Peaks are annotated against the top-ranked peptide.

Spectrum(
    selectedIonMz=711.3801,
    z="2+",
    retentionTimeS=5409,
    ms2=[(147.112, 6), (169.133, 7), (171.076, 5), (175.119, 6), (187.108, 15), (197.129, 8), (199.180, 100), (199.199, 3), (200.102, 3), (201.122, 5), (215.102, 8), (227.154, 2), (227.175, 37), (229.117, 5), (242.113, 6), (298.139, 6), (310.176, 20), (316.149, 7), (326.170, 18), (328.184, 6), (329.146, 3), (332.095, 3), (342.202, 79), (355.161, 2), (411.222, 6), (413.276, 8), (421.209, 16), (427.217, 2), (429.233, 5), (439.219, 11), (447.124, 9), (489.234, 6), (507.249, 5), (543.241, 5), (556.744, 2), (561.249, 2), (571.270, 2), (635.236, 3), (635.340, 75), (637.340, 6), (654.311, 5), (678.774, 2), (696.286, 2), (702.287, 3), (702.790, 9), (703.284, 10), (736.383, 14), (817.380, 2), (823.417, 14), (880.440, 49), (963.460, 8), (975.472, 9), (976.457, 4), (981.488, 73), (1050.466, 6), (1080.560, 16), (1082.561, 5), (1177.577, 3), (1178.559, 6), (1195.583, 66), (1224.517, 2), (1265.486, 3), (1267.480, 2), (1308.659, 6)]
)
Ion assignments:
- y1 +K, 147.112
- y2 +Y, 310.176
- y3 +E, 439.219
- y5 +PV, 635.340
- y6 +T, 736.383
- y7 +S, 823.417
- y8 +G, 880.440
- y9 +T, 981.488
- y10 +V, 1080.560
- y11 +D, 1195.583
- y12 +I, 1308.659
- b2 +II, 227.175
- b3 +D, 342.202
- y3-18, 421.209
- y11-18, 1177.577
- y11-17, 1178.559
- a2, 199.180
- internal-PV-28, 169.133
- internal-DV-28, 187.108
- internal-PV, 197.129
- internal-VT, 201.122
- internal-DV, 215.102
- internal-ID, 229.117
- internal-DVT-18, 298.139
- internal-DVT, 316.149
- internal-PVE, 326.170
- internal-IDV, 328.184
- internal-TPVE, 427.217
- internal-IDVT, 429.233
- internal-PVEY, 489.234
Top hit: IIDVTGSTPVEYK - 0.99
Modified residues: none
Formula: C64H104N14O22
Monoisotopic mass: 1420.7450 Da
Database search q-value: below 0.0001
Source protein: DapD protein (dapD, Q6MM68)
Location: 206-218
Neutral mass: 1420.746 Da
Order taken from the database: P9-V10

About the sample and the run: Sample conditions: organism: Bdellovibrio bacteriovorus; material: cells; extract: whole cell extract; method: Q Exactive, HCD, 120 min gradient. Protein digestion was performed with trypsin. These are HCD spectra.